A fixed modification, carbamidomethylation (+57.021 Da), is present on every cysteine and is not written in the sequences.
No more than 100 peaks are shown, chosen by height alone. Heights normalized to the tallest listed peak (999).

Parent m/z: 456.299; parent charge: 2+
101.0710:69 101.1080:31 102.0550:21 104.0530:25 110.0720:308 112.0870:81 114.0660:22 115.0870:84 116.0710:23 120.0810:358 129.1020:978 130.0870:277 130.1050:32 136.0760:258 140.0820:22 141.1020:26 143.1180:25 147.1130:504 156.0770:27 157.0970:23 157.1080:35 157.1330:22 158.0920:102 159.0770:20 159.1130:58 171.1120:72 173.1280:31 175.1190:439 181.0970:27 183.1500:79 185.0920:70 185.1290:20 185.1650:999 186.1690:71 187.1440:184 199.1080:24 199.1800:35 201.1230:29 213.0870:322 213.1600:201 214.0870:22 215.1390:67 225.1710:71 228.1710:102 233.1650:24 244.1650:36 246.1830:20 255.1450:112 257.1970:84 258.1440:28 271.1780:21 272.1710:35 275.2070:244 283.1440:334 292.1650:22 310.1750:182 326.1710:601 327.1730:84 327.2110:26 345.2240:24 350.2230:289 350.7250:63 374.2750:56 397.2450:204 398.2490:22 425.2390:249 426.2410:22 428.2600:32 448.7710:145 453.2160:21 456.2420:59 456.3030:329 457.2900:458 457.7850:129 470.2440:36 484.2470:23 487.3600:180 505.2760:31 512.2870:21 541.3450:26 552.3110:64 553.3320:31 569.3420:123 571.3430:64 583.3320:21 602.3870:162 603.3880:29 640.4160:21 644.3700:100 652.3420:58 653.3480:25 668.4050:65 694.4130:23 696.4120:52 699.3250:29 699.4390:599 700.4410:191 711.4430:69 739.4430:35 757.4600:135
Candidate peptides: {"IVPDLVKK": 0.99}
Mods: none
Monoisotopic mass: 910.5852 Da
Matched intensity: 52%
Bonds covered: 6 of 7
From protein: Phosphoglycerate kinase (pgk-1, P38667)
Residues whose order the peaks leave open: I1-V2
Peak labels: 101.1080 -> imm. K; 129.1020 -> y1-H2O; 130.0870 -> y1-NH3; 130.1050 -> y1-H2O M+1; 147.1130 -> y1; 185.1650 -> a2; 186.1690 -> a2 M+1; 213.1600 -> b2; 257.1970 -> y2-H2O; 275.2070 -> y2; 326.1710 -> internal PDL; 327.1730 -> internal PDL M+1; 350.2230 -> y6(2+); 350.7250 -> y6(2+) M+1; 374.2750 -> y3; 397.2450 -> a4; 398.2490 -> a4 M+1; 425.2390 -> b4; 426.2410 -> b4 M+1; 456.3030 -> precursor(2+); 487.3600 -> y4; 553.3320 -> internal PDLVK; 602.3870 -> y5; 603.3880 -> y5 M+1; 699.4390 -> y6; 700.4410 -> y6 M+1

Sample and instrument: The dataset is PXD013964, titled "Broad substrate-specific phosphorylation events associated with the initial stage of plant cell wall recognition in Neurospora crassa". This one is from Neurospora crassa. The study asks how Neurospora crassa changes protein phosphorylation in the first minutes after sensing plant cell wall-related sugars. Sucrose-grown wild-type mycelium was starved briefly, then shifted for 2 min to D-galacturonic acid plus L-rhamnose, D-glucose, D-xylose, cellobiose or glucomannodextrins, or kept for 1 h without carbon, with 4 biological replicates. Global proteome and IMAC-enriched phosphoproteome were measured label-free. Sample conditions: strain: FGSC 2489; genotype: wild type; medium: Vogel's salts, pre-grown on 2% sucrose; treatment: glucomannodextrins; dose: 2 mM; time: 2 minute. Digest: trypsin. For these measurements the instrument was Q Exactive.